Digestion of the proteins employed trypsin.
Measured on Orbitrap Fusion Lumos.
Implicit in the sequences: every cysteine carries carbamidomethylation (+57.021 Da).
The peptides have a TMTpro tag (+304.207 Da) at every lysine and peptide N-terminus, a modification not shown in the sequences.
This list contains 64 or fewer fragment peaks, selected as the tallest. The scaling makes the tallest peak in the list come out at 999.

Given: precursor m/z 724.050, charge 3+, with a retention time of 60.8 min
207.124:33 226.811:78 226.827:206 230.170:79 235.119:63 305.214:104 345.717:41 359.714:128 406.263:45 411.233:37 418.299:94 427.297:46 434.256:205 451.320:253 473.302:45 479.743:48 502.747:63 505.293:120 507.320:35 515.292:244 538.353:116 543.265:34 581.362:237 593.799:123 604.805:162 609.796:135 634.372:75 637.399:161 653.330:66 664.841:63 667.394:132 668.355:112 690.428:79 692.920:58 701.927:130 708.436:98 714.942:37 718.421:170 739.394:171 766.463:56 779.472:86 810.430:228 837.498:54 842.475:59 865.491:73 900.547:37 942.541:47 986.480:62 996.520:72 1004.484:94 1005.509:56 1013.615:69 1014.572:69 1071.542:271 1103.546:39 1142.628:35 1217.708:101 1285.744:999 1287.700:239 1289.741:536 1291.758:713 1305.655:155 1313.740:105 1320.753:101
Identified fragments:
515.292,y5
842.475,y8
1071.542,y11
604.805,y12^2
1305.655,y13
653.330,y13^2
418.299,b1
581.362,b2
718.421,b3
359.714,b3^2
865.491,b4
664.841,b9^2
411.233,y4-NH3
996.520,y10-H2O
690.428,a3
837.498,a4
305.214,tag ion
Assignment: LYHFPHGGDVIDSPGVR
Match confidence: 0.99
Could also be: none
Molecular formula: C93[13C]7H149N25[15N]2O27 | Theoretical neutral mass: 2169.1292 Da | Share of listed intensity explained: 24% | Backbone bonds with an ion: 8 of 16 | Observed mass: 2169.128 Da | Order taken from the database: G7-D9, V10-D12, S13-R17